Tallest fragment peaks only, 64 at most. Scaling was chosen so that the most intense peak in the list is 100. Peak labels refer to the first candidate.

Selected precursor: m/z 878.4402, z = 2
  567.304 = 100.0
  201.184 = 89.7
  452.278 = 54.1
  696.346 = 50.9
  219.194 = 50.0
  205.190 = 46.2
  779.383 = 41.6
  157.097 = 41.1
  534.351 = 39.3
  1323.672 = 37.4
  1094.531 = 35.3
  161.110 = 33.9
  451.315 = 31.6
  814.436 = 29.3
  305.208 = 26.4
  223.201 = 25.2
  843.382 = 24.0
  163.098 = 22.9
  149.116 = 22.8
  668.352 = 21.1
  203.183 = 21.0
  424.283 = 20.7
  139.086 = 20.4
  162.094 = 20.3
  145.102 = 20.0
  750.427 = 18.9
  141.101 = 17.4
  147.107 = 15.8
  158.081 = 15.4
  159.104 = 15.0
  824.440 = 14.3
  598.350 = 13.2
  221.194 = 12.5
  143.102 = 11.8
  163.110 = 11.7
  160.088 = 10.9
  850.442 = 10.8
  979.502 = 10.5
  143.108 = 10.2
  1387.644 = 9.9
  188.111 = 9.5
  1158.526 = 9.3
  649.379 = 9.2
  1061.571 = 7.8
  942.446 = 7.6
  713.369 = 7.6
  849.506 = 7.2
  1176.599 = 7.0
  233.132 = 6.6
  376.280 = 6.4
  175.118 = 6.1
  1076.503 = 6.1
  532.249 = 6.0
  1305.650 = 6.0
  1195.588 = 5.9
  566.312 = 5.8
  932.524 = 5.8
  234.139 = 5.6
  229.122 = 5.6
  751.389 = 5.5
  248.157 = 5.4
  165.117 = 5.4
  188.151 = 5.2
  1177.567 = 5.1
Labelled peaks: y1 = 451.315, y2 = 598.350, y3 = 713.369, b1 = 452.278, b2 = 567.304, b3 = 696.346, b4 = 843.382, b5 = 942.446, b7 = 1158.526, y2-64 = 534.351, y3-64 = 649.379, y4-64 = 750.427, b4-64 = 779.383, b6-64 = 979.502, b7-64 = 1094.531, a1 = 424.283, a3 = 668.352, intact tag = 305.208
Leading candidate: [+304.2054]-FDEM[+15.9949]VTDM[+15.9949]K[+304.2054]
P(correct): 0.99
Modified residues: an iTRAQ 8-plex tag on the N-terminus, oxidation on M4, oxidation on M8 and an iTRAQ 8-plex tag on K9; Precursor error: -1.2 ppm; Source protein: 14-3-3 domain-containing protein (PTTT1_LOCUS22223, A0A8J9X2B9); Neutral mass: 1754.866 Da; Order taken from the database: none

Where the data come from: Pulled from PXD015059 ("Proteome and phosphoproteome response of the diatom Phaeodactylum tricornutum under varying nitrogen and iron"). The sample comes from Phaeodactylum tricornutum. The sample: material: cells. Enzymatic digestion was performed using trypsin. Measurements were performed with LTQ Orbitrap Velos as the instrument.